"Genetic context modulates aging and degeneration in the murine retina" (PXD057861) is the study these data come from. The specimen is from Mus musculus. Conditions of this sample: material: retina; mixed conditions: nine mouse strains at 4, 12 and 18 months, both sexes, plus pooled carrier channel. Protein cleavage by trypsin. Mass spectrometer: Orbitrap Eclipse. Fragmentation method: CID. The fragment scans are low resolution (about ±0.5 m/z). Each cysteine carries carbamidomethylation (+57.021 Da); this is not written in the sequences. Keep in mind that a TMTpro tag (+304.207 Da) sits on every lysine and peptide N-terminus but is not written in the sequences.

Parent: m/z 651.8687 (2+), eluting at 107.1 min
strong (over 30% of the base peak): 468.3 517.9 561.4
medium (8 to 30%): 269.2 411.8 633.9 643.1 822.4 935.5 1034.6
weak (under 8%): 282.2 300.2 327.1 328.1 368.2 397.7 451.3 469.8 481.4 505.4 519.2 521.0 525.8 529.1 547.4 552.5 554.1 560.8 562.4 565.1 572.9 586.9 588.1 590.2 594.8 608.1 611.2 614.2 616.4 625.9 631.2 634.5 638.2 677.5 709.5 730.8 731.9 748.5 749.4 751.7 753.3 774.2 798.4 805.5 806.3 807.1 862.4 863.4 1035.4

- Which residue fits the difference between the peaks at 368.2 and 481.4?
  A difference of 113.2 is observed; it matches leucine or isoleucine (L/I), residue mass 113.1.

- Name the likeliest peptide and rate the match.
  1. TVM(ox)GILVSY: 0.99

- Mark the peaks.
  269.2 is y2+, 368.2 is y3+, 481.4 is y4+, 505.4 is b2+, 643.1 is precursor-H2O++, 822.4 is b5+, 935.5 is b6+, 1034.6 is b7+